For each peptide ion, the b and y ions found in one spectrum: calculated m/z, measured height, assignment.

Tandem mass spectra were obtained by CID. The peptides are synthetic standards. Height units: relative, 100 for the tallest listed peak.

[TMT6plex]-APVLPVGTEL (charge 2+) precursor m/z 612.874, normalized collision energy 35
261.145,18 = y2
301.207,38 = b1
362.192,5 = y3
419.214,26 = y4
497.328,100 = b3
518.282,3 = y5
610.413,3 = b4
615.335,5 = y6
728.419,28 = y7
806.534,64 = b6
863.555,15 = b7
924.540,10 = y9
964.603,59 = b8

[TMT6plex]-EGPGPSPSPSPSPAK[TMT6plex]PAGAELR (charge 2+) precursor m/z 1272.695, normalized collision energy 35
359.213,2 = b1
416.234,3 = b2
545.304,5 = y5
570.308,7 = b4
667.361,6 = b5
713.394,32 = y7
754.393,11 = b6
755.433,3 = y13 2+
803.959,3 = y14 2+
851.446,1 = b7
896.002,3 = y16 2+
916.501,6 = b15 2+
938.478,13 = b8
939.518,5 = y17 2+
988.044,11 = y18 2+
1000.546,4 = b17 2+
1016.555,9 = y19 2+
1029.057,7 = b18 2+
1035.531,1 = b9
1064.576,12 = b19 2+
1070.652,8 = y8
1093.592,100 = y21 2+
1122.563,15 = b10
1129.097,6 = b20 2+
1141.689,5 = y9
1185.639,20 = b21 2+
1219.616,36 = b11
1238.742,30 = y10
1306.648,6 = b12
1325.774,2 = y11
1422.827,21 = y12
1474.738,7 = b14
1509.859,8 = y13
1606.911,43 = y14
1693.943,6 = y15
1790.996,32 = y16
1831.995,39 = b15
1878.028,2 = y17
1975.081,13 = y18

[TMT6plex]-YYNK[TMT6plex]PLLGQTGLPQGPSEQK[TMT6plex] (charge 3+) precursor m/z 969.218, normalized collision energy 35
376.276,4 = y1
393.234,1 = b1
409.234,1 = y5 2+
437.745,2 = y6 2+
501.775,1 = y7 2+
504.334,5 = y2
514.302,4 = b4 2+
550.301,18 = y8 2+
556.297,1 = b2
606.843,1 = y9 2+
619.371,6 = b6 2+
633.377,2 = y3
635.354,1 = y10 2+
670.340,1 = b3
675.913,11 = b7 2+
704.424,4 = b8 2+
720.409,1 = y4
768.453,10 = b9 2+
817.462,11 = y5
818.977,6 = b10 2+
847.488,44 = b11 2+
874.483,21 = y6
904.030,100 = b12 2+
940.028,2 = y16 2+
952.556,6 = b13 2+
1002.542,4 = y7
1016.585,12 = b14 2+
1027.598,5 = b4
1045.096,8 = b15 2+
1099.594,61 = y8
1118.657,2 = y17 2+
1175.678,1 = y18 2+
1201.660,3 = b18 2+
1212.679,2 = y9
1237.734,3 = b6
1257.210,4 = y19 2+
1265.689,2 = b19 2+
1269.700,7 = y10
1350.819,3 = b7
1370.748,3 = y11
1407.840,2 = b8
1535.899,3 = b9
1555.828,2 = y13
1636.946,1 = b10
1693.968,1 = b11
1781.996,1 = y15
1807.052,10 = b12

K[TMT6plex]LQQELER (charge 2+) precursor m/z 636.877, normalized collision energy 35
304.162,7 = y2
337.677,1 = y5 2+
401.706,7 = y6 2+
417.246,62 = y3
428.758,24 = b5 2+
458.248,3 = y7 2+
471.349,50 = b2
485.300,20 = b6 2+
546.288,12 = y4
549.821,17 = b7 2+
599.408,43 = b3
674.347,11 = y5
727.466,39 = b4
802.405,18 = y6
856.509,67 = b5
915.489,7 = y7
969.593,30 = b6
1098.636,100 = b7

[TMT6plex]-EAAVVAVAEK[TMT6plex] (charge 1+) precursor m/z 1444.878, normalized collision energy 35
430.250,11 = b2
501.287,36 = b3
505.318,10 = y2
576.355,30 = y3
600.355,58 = b4
675.424,19 = y4
699.424,69 = b5
746.461,31 = y5
770.461,100 = b6
845.529,26 = y6
869.529,86 = b7
940.567,47 = b8
944.598,14 = y7
1015.635,11 = y8
1069.609,48 = b9
1086.672,38 = y9

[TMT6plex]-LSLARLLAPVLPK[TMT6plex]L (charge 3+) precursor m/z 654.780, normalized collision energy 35
245.184,2 = y2 2+
293.710,4 = y3 2+
343.254,7 = b1
350.252,3 = y4 2+
385.758,13 = b5 2+
399.786,2 = y5 2+
430.286,10 = b2
442.300,8 = b6 2+
448.313,7 = y6 2+
483.831,3 = y7 2+
489.360,10 = y2
498.842,16 = b7 2+
534.361,20 = b8 2+
540.373,7 = y8 2+
543.370,10 = b3
582.887,42 = b9 2+
586.413,100 = y3
596.915,6 = y9 2+
614.407,7 = b4
632.421,81 = b10 2+
674.966,12 = y10 2+
688.963,64 = b11 2+
699.497,23 = y4
710.484,6 = y11 2+
737.490,4 = b12 2+
767.026,8 = y12 2+
770.509,2 = b5
798.565,5 = y5
810.542,35 = y13 2+
883.593,2 = b6
895.618,62 = y6
966.655,8 = y7
996.677,4 = b7
1067.714,16 = b8
1079.739,5 = y8
1192.823,4 = y9
1263.835,5 = b10
1348.924,3 = y10
1376.919,15 = b11

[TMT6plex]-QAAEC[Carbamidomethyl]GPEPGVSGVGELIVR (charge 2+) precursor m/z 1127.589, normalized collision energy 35
429.266,11 = b2
500.355,22 = y4
514.809,44 = y10 2+
629.398,22 = y5
789.376,22 = b5
842.509,22 = y8
846.398,22 = b6
929.541,22 = y9
1028.610,11 = y10
1072.493,67 = b8
1085.631,67 = y11
1182.684,100 = y12
1325.636,11 = b11
1408.779,33 = y14
1412.668,22 = b12
1465.801,33 = y15
1625.832,44 = y16
1754.874,11 = y17
1896.948,22 = y19

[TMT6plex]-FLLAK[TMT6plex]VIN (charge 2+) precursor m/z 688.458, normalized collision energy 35
345.213,18 = y3
377.239,14 = b1
490.323,18 = b2
500.342,14 = y7 2+
516.354,32 = b5 2+
565.889,64 = b6 2+
603.407,32 = b3
622.431,100 = b7 2+
674.444,27 = b4
702.471,9 = y4
773.508,18 = y5
886.592,18 = y6
999.676,14 = y7
1031.702,14 = b5

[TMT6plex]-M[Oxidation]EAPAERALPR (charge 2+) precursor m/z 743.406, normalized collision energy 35
272.172,19 = y2
377.206,6 = b1
385.256,6 = y3
456.293,26 = y4
490.785,45 = y9 2+
506.248,52 = b2
551.282,3 = b8 2+
555.307,10 = y10 2+
577.285,19 = b3
607.824,23 = b9 2+
612.394,87 = y5
656.350,19 = b10 2+
874.418,45 = b6
909.526,23 = y8
980.564,100 = y9
1030.519,10 = b7
1101.556,6 = b8
1109.606,13 = y10
1214.640,23 = b9
1311.693,10 = b10

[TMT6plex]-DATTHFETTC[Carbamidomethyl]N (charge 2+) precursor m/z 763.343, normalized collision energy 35
293.091,22 = y2
345.197,16 = b1
378.198,22 = b5 2+
394.139,14 = y3
416.234,7 = b2
451.732,18 = b6 2+
495.187,14 = y4
516.253,100 = b7 2+
517.282,17 = b3
566.777,69 = b8 2+
617.301,35 = b9 2+
618.330,41 = b4
624.229,14 = y5
697.316,53 = b10 2+
755.389,99 = b5
771.298,4 = y6
902.457,77 = b6
908.357,17 = y7
1009.404,10 = y8
1031.500,97 = b7
1110.452,3 = y9
1132.547,29 = b8
1181.489,7 = y10
1233.595,18 = b9

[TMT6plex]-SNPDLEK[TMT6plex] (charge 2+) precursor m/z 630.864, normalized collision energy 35
317.202,18 = b1
376.276,42 = y1
415.745,2 = y5 2+
431.245,48 = b2
472.766,4 = y6 2+
505.318,12 = y2
528.298,11 = b3
618.402,100 = y3
643.325,68 = b4
733.429,7 = y4
756.409,12 = b5
830.482,66 = y5
885.452,33 = b6
944.525,21 = y6

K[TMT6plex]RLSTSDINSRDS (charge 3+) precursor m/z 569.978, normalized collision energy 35
451.785,26 = b6 2+
497.725,11 = y9 2+
509.298,100 = b7 2+
514.366,5 = b2
541.241,47 = y10 2+
622.862,16 = b9 2+
666.378,5 = b10 2+
691.337,32 = y6

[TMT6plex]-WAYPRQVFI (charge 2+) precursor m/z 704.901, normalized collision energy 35
279.170,8 = y2
378.239,3 = y3
416.250,39 = b1
452.256,43 = b5 2+
461.761,5 = y7 2+
487.287,47 = b2
506.297,2 = y4
516.285,31 = b6 2+
565.819,40 = b7 2+
639.353,86 = b8 2+
650.350,100 = b3
662.398,7 = y5
747.403,3 = b4
759.451,57 = y6
903.504,10 = b5
922.515,43 = y7
993.552,88 = y8
1031.562,3 = b6
1130.631,10 = b7
1277.699,2 = b8